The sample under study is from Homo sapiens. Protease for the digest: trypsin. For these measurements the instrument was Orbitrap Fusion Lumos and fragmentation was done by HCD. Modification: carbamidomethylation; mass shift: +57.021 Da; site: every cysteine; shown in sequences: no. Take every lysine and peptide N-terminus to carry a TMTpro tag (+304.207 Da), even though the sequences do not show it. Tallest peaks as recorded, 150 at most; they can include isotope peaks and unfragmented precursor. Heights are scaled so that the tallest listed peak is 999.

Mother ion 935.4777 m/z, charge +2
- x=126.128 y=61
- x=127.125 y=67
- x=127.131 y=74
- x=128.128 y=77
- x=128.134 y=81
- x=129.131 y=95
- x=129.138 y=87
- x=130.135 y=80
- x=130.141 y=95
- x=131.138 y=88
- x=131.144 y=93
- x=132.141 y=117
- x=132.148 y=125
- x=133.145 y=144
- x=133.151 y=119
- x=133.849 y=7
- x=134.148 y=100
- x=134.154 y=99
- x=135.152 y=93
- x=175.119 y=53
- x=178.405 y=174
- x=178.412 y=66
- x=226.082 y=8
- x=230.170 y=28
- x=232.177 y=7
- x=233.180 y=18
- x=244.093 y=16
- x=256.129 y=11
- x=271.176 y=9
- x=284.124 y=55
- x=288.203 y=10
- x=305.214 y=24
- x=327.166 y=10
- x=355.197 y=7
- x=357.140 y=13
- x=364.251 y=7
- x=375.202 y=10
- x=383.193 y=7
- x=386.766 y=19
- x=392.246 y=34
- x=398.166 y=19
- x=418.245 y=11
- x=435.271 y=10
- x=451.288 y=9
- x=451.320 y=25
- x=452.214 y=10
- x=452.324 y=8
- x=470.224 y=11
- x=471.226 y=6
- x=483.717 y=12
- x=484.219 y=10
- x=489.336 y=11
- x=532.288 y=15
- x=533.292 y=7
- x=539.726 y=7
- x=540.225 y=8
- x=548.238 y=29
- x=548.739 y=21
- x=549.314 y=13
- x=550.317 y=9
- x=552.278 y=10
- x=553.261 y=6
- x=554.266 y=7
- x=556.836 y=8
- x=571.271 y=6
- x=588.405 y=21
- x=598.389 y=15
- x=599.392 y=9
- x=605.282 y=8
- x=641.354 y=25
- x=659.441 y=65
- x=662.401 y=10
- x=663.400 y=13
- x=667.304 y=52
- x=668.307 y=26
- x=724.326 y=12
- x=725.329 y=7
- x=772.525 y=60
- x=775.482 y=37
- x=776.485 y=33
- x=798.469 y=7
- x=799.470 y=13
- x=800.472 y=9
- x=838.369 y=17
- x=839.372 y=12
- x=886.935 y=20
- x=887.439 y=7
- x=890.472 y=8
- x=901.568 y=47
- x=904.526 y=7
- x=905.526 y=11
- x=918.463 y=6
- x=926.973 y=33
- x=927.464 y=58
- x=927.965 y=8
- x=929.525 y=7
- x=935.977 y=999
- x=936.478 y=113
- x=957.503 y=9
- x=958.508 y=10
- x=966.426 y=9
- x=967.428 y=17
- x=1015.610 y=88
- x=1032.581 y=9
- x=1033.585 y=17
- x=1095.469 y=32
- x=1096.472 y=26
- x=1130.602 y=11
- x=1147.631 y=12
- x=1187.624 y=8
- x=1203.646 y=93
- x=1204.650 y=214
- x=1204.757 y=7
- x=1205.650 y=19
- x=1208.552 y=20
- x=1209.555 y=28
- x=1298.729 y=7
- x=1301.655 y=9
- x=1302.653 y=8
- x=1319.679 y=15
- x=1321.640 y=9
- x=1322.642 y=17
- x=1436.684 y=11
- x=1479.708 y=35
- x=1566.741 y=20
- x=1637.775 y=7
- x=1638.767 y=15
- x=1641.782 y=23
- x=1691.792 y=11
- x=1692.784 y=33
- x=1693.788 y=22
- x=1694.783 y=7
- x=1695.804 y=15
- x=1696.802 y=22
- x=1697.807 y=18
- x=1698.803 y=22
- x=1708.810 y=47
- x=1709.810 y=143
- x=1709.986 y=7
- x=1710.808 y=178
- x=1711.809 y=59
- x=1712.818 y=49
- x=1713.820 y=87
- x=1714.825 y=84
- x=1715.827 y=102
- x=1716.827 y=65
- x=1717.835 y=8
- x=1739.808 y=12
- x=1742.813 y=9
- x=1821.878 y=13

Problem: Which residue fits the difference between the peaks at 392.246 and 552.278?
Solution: gap=160.032; residue=cysteine (C) with carbamidomethylation; residue mass=160.031

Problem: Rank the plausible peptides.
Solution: SCDGNQELLNFLR (confidence 0.99)

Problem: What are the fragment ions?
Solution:
| m/z | ion |
|---|---|
| 126.128 | tag reporter |
| 127.125 | tag reporter |
| 127.131 | tag reporter |
| 128.128 | tag reporter |
| 128.134 | tag reporter |
| 129.131 | tag reporter |
| 129.138 | tag reporter |
| 130.135 | tag reporter |
| 130.141 | tag reporter |
| 131.138 | tag reporter |
| 131.144 | tag reporter |
| 132.141 | tag reporter |
| 132.148 | tag reporter |
| 133.145 | tag reporter |
| 133.151 | tag reporter |
| 134.148 | tag reporter |
| 134.154 | tag reporter |
| 135.152 | tag reporter |
| 175.119 | y1 |
| 271.176 | y2-NH3 |
| 288.203 | y2 |
| 305.214 | intact tag |
| 364.251 | a1 |
| 392.246 | b1 |
| 418.245 | y3-NH3 |
| 435.271 | y3 |
| 532.288 | y4-NH3 |
| 533.292 | y4-NH3+i |
| 549.314 | y4 |
| 550.317 | y4+i |
| 552.278 | b2 |
| 662.401 | y5 |
| 667.304 | b3 |
| 668.307 | b3+i |
| 724.326 | b4 |
| 725.329 | b4+i |
| 775.482 | y6 |
| 776.485 | y6+i |
| 838.369 | b5 |
| 839.372 | b5+i |
| 904.526 | y7 |
| 966.426 | b6 |
| 1032.581 | y8 |
| 1095.469 | b7 |
| 1096.472 | b7+i |
| 1203.646 | y10 |
| 1208.552 | b8 |
| 1209.555 | b8+i |
| 1301.655 | y11-NH3 |
| 1302.653 | y11-NH3+i |
| 1321.640 | b9 |

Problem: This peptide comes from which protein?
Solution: Tyrosine-protein kinase BAZ1B (BAZ1B, Q9UIG0), residues 1044 to 1056.

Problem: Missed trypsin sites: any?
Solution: No missed sites.